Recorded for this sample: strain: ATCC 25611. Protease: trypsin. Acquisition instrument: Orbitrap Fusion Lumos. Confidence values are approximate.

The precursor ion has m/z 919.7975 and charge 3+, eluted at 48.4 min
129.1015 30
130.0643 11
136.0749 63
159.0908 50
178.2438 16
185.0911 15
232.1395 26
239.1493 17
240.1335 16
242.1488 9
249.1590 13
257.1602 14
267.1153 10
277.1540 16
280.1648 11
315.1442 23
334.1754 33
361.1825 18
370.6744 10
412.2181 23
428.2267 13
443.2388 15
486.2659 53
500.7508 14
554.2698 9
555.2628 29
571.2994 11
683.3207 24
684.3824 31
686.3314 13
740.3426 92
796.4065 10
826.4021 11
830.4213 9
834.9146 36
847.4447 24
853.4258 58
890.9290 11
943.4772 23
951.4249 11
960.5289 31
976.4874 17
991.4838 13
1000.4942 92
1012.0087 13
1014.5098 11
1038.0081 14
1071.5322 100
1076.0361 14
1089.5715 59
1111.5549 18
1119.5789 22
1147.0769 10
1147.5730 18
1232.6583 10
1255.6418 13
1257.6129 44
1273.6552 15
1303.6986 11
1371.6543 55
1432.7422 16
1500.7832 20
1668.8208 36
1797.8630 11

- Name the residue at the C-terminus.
  Arginine [R].

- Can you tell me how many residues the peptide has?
  Number of residues: 22.

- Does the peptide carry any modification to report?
  Yes - carbamidomethylation on H19.

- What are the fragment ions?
  136.0749 Y immonium
159.0908 W immonium
185.0911 internal PS
232.1395 y2
239.1493 b2-H2O
240.1335 b2-NH3
242.1488 internal QI
249.1590 internal IY-CO
257.1602 b2
277.1540 internal IY
315.1442 internal QW
361.1825 y3
370.6744 y6(2+)
412.2181 internal PSIN
428.2267 internal WQI
443.2388 b3
500.7508 y8(2+)
554.2698 b4-NH3
555.2628 y4
571.2994 b4
683.3207 y5
684.3824 b5
686.3314 y11(2+)
740.3426 y6
826.4021 y14-NH3(2+)
830.4213 b6-NH3
834.9146 y14(2+)
847.4447 b6
853.4258 y7
890.9290 y15-NH3(2+)
960.5289 b7
1000.4942 y8
1071.5322 y9
1089.5715 b8
1255.6418 b10-H2O
1257.6129 y10
1273.6552 b10
1371.6543 y11
1500.7832 b12
1668.8208 y14
1797.8630 y15

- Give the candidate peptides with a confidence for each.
  - KQWQIYIEPSINWAFLGQH[Carbamidomethyl]EGR (90%)

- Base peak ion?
  The identity of the m/z 1071.5322 peak is y9: the last 9 residues (AFLGQHEGR), charge 1+.

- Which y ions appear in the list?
  y2, y3, y4, y5, y6, y7, y8, y9, y10, y11, y14 and y15.

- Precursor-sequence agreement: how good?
  The m/z should be 919.8014 in theory, so the error is -4.2 ppm.